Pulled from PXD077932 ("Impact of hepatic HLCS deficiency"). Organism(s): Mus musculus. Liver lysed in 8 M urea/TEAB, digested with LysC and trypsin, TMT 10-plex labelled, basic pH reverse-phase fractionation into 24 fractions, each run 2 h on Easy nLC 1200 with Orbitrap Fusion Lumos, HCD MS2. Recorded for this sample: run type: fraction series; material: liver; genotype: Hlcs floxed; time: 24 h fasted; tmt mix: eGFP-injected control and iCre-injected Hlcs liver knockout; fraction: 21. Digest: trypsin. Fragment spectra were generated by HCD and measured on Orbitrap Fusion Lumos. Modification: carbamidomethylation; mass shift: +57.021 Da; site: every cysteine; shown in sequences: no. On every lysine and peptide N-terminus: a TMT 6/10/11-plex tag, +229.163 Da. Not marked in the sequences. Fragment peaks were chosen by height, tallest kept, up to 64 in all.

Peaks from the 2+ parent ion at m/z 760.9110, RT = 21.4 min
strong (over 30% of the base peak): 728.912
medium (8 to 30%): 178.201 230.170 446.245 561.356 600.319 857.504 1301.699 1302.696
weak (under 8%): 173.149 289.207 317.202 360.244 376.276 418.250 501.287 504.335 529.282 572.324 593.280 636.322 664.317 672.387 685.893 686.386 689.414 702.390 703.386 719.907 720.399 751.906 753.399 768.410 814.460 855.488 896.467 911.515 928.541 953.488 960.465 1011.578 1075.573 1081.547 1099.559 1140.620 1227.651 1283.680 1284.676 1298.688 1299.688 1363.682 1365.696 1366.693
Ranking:
* SEM[Oxidation]APAQGQK, firm
Bonds covered: 8 of 9 | Protein match: Ribosome-binding protein 1 (Rrbp1, Q99PL5) | Organism: Mus musculus | Measured neutral mass: 1519.807 Da
Identified fragments: y1 at 376.276 | y2 at 504.335 | y3 at 561.356 | y4 at 689.414 | y6 at 857.504 | y7 at 928.541 | y8 at 1075.573 | b1 at 317.202 | b2 at 446.245 | b3 at 593.280 | b4 at 664.317 | b7 at 960.465 | y4-17 at 672.387 | y7-17 at 911.515 | y8-64 at 1011.578 | y9-64 at 1140.620 | b3-64 at 529.282 | b4-64 at 600.319 | b6-64 at 768.410 | b7-64 at 896.467 | b8-64 at 953.488 | b9-64 at 1081.547 | a1 at 289.207 | a2 at 418.250 | a4 at 636.322 | parent-64^2 at 728.912 | parent-18^2 at 751.906 | cleaved tag at 230.170